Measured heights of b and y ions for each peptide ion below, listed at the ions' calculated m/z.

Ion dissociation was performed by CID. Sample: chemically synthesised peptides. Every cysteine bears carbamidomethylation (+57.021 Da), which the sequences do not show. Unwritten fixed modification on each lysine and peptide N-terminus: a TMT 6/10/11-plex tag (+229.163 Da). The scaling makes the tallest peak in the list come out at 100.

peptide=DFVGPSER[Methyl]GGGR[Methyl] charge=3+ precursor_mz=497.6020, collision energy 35
{961.483, 13} b7+,
{832.440, 5} b6+,
{745.408, 1} b5+,
{659.358, 9} y6+,
{651.836, 9} b11++,
{648.355, 38} b4+,
{623.325, 10} b10++,
{594.814, 2} b9++,
{591.334, 26} b3+,
{573.804, 100} y11++,
{566.303, 7} b8++,
{530.316, 1} y5+,
{492.266, 66} b2+,
{450.736, 5} y9++,
{422.225, 11} y8++,
{373.699, 1} y7++,
{360.199, 40} y4+,
{345.197, 30} b1+,
{330.183, 5} y6++,
{303.178, 5} y3+,
{265.662, 31} y5++,
{189.135, 5} y1+

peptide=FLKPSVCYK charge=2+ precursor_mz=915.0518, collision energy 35
{1453.828, 13} b8+,
{1452.865, 9} y8+,
{1339.781, 14} y7+,
{1290.764, 5} b7+,
{1130.734, 9} b6+,
{1031.665, 5} b5+,
{982.523, 100} y6+,
{944.633, 1} b4+,
{885.470, 4} y5+,
{847.581, 85} b3+,
{798.438, 5} y4+,
{727.418, 25} b8++,
{699.370, 13} y3+,
{670.394, 10} y7++,
{645.886, 2} b7++,
{539.339, 6} y2+,
{491.765, 3} y6++,
{490.323, 10} b2+,
{399.723, 1} y4++,
{377.239, 9} b1+,
{376.276, 16} y1+

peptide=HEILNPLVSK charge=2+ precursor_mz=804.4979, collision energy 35
{1241.767, 20} y9+,
{1232.720, 4} b9+,
{1145.688, 19} b8+,
{1112.724, 30} y8+,
{1046.620, 12} b7+,
{999.640, 40} y7+,
{933.536, 4} b6+,
{886.556, 45} y6+,
{836.483, 79} b5+,
{772.513, 100} y5+,
{722.440, 41} b4+,
{675.460, 6} y4+,
{609.356, 42} b3+,
{562.376, 15} y3+,
{496.272, 43} b2+,
{467.271, 2} b6++,
{463.308, 40} y2+,
{418.745, 2} b5++,
{376.276, 11} y1+,
{367.229, 21} b1+

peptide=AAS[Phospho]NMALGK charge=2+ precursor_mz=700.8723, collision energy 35
{1100.537, 5} y8+,
{1029.500, 9} y7+,
{1025.469, 14} b8+,
{968.447, 25} b7+,
{862.502, 74} y6+,
{855.363, 17} b6+,
{784.326, 15} b5+,
{748.459, 23} y5+,
{653.286, 100} b4+,
{617.418, 35} y4+,
{550.772, 2} y8++,
{546.381, 44} y3+,
{539.243, 6} b3+,
{515.254, 3} y7++,
{433.297, 46} y2+,
{431.755, 8} y6++,
{376.276, 51} y1+,
{374.733, 2} y5++,
{372.244, 18} b2+,
{309.213, 1} y4++,
{301.207, 18} b1+

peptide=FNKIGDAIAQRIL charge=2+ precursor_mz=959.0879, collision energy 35
{1540.937, 3} y12+,
{1516.889, 3} b10+,
{1426.894, 2} y11+,
{1388.830, 3} b9+,
{1317.793, 6} b8+,
{1204.709, 5} b7+,
{1133.672, 92} b6+,
{1069.636, 6} y10+,
{1018.645, 2} b5+,
{961.624, 3} b4+,
{899.531, 3} y8+,
{893.541, 24} b12++,
{848.539, 13} b3+,
{836.999, 34} b11++,
{784.504, 100} y7+,
{770.972, 5} y12++,
{758.948, 7} b10++,
{713.951, 4} y11++,
{713.467, 4} y6+,
{694.919, 6} b9++,
{659.400, 4} b8++,
{602.858, 6} b7++,
{600.383, 5} y5+,
{567.340, 9} b6++,
{529.346, 5} y4+,
{491.282, 2} b2+,
{401.287, 1} y3+,
{377.239, 2} b1+

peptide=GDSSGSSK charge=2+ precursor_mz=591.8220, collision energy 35
{896.452, 9} y7+,
{807.368, 16} b7+,
{781.425, 100} y6+,
{720.336, 20} b6+,
{694.393, 17} y5+,
{633.304, 6} b5+,
{607.361, 18} y4+,
{576.283, 27} b4+,
{550.340, 11} y3+,
{489.251, 15} b3+,
{463.308, 48} y2+,
{402.219, 96} b2+,
{391.216, 3} y6++,
{376.276, 48} y1+,
{304.184, 5} y4++,
{287.192, 8} b1+

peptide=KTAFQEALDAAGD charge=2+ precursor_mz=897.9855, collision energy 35
{1462.831, 1} b9+,
{1347.804, 3} b8+,
{1234.720, 6} b7+,
{1163.682, 5} b6+,
{1034.640, 5} b5+,
{906.581, 3} b4+,
{889.390, 2} y9+,
{831.467, 23} b12++,
{802.956, 45} b11++,
{767.438, 94} b10++,
{761.331, 1} y8+,
{759.513, 3} b3+,
{731.919, 100} b9++,
{688.476, 2} b2+,
{674.405, 27} b8++,
{617.863, 36} b7++,
{587.428, 4} b1+,
{582.345, 14} b6++,
{561.251, 1} y6+